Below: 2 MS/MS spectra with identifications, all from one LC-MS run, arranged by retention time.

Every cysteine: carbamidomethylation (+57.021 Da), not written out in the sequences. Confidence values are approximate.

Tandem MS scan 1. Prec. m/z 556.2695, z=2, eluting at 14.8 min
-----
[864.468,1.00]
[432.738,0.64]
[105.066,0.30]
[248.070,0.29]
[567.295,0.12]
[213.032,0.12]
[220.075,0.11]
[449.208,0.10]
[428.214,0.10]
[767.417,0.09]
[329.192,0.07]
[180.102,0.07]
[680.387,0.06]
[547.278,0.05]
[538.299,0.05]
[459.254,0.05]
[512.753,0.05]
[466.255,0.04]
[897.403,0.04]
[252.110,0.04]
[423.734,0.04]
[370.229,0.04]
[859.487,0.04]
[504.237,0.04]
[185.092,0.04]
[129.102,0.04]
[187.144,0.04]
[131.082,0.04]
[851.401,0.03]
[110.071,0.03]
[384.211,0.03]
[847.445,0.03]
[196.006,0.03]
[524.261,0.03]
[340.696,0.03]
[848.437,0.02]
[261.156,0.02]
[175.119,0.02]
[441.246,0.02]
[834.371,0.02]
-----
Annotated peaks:
imm H 110.07
y_1 175.12
internal-PS 185.09
a_2 220.08
b_2 248.07
y_3 329.19
y_6++ 340.70
y_7++ 384.21
y_8-H2O++ 423.73
y_8++ 432.74
y_4 466.26
y_9-NH3++ 504.24
y_9++ 512.75
y_5 567.30
y_6 680.39
y_7 767.42
y_8-NH3 847.45
y_8 864.47
Peptide call: SCPSITHGPR (confident, 99%)
Backbone bonds with an ion: 8 of 9

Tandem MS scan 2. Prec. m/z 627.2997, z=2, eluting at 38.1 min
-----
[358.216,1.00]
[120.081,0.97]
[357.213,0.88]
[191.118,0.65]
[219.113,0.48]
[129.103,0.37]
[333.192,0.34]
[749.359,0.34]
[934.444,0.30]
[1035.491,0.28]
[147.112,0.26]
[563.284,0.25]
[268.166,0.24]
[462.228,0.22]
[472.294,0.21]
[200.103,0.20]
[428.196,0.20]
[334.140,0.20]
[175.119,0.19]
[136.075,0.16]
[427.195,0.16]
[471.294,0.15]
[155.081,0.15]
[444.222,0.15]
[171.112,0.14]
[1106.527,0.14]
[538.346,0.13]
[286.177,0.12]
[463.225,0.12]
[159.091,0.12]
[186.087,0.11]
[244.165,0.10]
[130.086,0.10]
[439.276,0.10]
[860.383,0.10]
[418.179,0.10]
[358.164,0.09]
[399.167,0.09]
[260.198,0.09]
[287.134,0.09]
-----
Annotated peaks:
imm F 120.08
y_1-H2O 129.10
y_1-NH3 130.09
y_1 147.11
imm W 159.09
internal-GQ 186.09
a_2 191.12
b_2 219.11
internal-TGQ 287.13
y_2 333.19
y_3-H2O 444.22
y_3 462.23
y_4 563.28
y_5 749.36
y_6-NH3 860.38
y_7 934.44
y_8 1035.49
y_9 1106.53
Peptide call: FATGQWTEWK (confident, 99%)
Backbone bonds with an ion: 8 of 9

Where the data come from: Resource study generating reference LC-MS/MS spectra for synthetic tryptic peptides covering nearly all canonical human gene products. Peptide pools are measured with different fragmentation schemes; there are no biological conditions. Conditions of this sample: run type: standard. For these spectra the fragmentation method was HCD. The peptides are synthetic standards.